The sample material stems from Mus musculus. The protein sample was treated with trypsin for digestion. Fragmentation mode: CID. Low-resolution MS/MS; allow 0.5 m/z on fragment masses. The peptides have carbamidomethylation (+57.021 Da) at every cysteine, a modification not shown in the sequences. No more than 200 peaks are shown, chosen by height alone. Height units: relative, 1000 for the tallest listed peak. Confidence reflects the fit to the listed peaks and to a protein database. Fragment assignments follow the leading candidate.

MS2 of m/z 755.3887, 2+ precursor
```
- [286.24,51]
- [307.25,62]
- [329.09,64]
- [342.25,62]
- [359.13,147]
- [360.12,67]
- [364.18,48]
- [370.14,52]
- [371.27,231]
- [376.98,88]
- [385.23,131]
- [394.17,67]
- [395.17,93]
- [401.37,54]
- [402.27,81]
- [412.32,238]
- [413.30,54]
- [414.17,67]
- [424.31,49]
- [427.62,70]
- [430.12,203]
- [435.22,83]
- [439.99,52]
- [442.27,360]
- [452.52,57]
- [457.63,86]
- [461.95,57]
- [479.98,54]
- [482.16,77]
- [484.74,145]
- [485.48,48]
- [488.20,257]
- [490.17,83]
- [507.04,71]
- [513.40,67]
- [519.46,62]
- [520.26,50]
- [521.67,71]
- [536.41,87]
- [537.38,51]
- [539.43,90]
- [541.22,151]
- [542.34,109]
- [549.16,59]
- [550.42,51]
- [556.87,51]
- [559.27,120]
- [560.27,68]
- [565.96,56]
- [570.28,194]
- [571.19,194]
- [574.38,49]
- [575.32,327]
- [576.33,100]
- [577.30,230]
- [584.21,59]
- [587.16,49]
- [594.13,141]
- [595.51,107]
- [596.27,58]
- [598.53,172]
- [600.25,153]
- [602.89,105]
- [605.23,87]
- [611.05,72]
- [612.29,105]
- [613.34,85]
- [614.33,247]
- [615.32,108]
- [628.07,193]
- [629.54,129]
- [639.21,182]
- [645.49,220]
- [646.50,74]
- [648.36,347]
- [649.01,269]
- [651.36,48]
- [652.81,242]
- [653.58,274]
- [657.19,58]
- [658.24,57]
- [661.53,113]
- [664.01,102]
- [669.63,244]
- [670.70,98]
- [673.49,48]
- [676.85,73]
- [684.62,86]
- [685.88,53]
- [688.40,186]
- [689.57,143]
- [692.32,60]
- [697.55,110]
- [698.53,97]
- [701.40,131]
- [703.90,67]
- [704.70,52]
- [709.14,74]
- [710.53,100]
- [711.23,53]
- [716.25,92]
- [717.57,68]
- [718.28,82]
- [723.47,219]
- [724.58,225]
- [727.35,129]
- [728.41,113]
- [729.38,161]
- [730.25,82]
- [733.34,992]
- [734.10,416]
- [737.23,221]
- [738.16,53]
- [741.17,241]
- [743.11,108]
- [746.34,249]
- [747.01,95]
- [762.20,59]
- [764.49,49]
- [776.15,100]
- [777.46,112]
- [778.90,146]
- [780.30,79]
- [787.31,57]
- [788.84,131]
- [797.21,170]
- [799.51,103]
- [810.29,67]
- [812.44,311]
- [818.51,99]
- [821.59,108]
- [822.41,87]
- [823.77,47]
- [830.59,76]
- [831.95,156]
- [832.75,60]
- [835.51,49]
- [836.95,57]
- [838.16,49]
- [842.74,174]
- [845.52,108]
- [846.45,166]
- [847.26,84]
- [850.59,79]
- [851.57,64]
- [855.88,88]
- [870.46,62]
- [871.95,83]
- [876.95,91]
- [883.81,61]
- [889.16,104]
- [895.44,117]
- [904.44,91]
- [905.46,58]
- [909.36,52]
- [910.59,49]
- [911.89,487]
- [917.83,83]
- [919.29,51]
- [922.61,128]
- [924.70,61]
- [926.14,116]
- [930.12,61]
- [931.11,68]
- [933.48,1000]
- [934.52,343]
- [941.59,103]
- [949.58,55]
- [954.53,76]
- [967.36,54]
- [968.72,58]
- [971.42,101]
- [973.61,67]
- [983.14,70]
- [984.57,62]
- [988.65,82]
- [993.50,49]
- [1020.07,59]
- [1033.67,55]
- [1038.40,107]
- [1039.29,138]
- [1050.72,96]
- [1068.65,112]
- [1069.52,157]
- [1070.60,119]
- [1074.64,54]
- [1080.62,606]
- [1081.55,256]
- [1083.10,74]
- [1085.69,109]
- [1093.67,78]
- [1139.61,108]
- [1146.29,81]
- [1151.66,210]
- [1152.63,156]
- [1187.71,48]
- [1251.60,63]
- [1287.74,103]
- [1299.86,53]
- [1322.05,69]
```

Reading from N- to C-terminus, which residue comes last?
Lysine, symbol K.

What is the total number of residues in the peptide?
Peptide length = 14 residues.

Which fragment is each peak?
y3 at 371.27; y4 at 442.27; y5 at 570.28; y6 at 733.34; y7 at 846.45; y8 at 933.48; y9 at 1080.62; y10 at 1151.66; y12++ at 661.53; b4 at 359.13; b6 at 577.30; b8 at 777.46; b11 at 1139.61; b5-H2O at 412.32; b6-H2O at 559.27; a5 at 402.27; parent-H2O++ at 746.34; b5-H2O M+1 at 413.30; y7 M+1 at 847.26; y8 M+1 at 934.52; y9 M+1 at 1081.55; y10 M+1 at 1152.63

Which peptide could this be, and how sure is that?
1. STGLAFSLYQAM[Oxidation]AK[Label:13C(6)] (prob. 0.99)

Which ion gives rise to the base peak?
The identity of the m/z 933.48 peak is y8: the last 8 residues (SLYQAMAK), charge 1+.

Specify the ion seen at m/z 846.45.
What appears at m/z 846.45 is y7, namely the last 7 residues (LYQAMAK), charge 1+.

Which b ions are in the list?
b4, b6, b8 and b11.

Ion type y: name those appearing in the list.
y3, y4, y5, y6, y7, y8, y9, y10 and y12.